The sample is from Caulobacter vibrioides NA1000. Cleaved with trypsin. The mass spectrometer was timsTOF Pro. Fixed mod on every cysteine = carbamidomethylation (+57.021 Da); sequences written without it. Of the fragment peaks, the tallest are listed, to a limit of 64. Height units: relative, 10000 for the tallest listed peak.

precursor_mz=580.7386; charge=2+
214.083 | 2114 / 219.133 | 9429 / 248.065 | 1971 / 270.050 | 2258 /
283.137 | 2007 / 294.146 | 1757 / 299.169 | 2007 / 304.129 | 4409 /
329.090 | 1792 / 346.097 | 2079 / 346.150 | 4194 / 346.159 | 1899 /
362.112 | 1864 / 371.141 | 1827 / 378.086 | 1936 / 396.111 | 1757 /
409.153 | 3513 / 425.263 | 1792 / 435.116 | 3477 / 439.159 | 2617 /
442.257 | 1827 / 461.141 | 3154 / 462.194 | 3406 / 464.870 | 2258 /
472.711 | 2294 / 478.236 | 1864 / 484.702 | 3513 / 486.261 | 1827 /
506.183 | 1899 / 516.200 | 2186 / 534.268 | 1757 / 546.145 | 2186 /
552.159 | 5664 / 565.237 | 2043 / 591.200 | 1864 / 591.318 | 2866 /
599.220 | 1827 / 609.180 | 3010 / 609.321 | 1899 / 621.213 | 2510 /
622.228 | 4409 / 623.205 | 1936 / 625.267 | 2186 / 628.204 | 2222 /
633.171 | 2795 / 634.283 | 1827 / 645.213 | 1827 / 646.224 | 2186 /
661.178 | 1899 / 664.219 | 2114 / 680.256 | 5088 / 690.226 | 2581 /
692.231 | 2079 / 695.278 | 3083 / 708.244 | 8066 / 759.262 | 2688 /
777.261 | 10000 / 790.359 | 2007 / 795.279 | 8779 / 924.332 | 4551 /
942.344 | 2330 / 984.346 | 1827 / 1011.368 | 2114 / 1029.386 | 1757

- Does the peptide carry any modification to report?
  The answer is no.

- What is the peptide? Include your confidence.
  {"SSCGCGVSFSI": 0.99}

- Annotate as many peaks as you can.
  777.261 = b8-H2O, 219.133 = y2, 795.279 = b8, 708.244 = b7, 552.159 = b5, 924.332 = b9-H2O, 609.180 = b6, 591.318 = y6-H2O, 690.226 = b7-H2O, 942.344 = b9, 1011.368 = b10-H2O, 609.321 = y6, 1029.386 = b10